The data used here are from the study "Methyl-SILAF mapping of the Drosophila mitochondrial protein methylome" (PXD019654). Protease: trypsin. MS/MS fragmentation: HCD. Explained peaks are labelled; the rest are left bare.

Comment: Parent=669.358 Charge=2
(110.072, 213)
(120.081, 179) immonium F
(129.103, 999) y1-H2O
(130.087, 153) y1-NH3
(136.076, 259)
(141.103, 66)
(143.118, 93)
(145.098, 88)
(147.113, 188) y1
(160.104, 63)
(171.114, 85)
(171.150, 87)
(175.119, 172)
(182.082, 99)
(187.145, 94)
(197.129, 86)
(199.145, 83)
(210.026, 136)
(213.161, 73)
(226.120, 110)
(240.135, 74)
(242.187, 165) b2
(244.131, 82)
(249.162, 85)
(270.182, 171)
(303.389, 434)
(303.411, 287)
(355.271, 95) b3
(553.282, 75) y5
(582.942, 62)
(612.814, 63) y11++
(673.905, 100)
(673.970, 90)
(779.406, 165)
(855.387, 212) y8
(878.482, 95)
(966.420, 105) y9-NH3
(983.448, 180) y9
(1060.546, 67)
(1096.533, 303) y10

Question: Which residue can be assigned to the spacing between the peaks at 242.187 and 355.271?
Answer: A residue mass of 113.084, that of leucine or isoleucine (L/I), matches the observed gap of 113.084.

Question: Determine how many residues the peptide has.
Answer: Peptide length = 12 residues.

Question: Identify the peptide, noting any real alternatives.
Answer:
* IKIQGNMGFAMK [0.99]